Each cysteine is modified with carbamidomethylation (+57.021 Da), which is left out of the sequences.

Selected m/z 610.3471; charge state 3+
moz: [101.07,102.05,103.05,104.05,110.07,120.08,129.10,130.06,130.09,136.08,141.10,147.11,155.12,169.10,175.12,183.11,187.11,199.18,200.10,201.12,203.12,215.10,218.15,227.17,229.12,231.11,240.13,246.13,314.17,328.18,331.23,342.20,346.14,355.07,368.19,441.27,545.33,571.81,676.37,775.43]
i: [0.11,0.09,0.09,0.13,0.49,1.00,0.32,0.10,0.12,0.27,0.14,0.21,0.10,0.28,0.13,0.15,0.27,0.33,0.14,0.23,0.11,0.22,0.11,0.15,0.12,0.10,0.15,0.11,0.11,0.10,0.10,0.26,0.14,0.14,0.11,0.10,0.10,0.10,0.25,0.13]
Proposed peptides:
1. LLDVVFPAAQVMVDIAK - 0.99
Chemical formula: C85H141N19O23S | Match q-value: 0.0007 | Measured neutral mass: 1828.019 Da
Peaks accounted for: {"Imm-F": 120.08, "a2": 199.18, "y1-H2O": 129.10, "int(PA)": 169.10, "int(DV-CO)": 187.11, "b3": 342.20, "y6": 676.37, "y2-NH3": 201.12, "int(DV)": 215.10, "y1": 147.11, "int(PAA)": 240.13, "b2": 227.17, "int(MVD)": 346.14, "int(PA-CO)": 141.10, "int(AQ)": 200.10, "y7": 775.43, "Imm-M": 104.05, "y1-NH3": 130.09, "int(LD)": 229.12, "int(VM-CO)": 203.12, "Imm-Q": 101.07, "y2": 218.15, "int(PAAQ)": 368.19, "int(DVV)": 314.17, "y3": 331.23, "y11 2+": 571.81, "y5": 545.33, "int(LDV)": 328.18, "int(VM)": 231.11, "b4": 441.27}

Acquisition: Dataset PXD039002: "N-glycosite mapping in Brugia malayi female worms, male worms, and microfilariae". Species: Brugia malayi. The study maps N-linked glycosylation sites across the proteome of the filarial parasite Brugia malayi at three host stages: adult female worms, adult male worms and microfilariae. Tryptic peptides were deglycosylated with PNGase F in 18O water, either without enrichment (total) or after Fbs1-GYR enrichment of N-glycopeptides. Each stage sample was a pooled lysate analysed in technical triplicate. Recorded for this sample: material: microfilariae; time: microfilariae; treatment: PNGase F deglycosylation in 18O water; extract: total tryptic peptides (no enrichment). Protease used: trypsin. How were the spectra acquired? On Q Exactive, using HCD.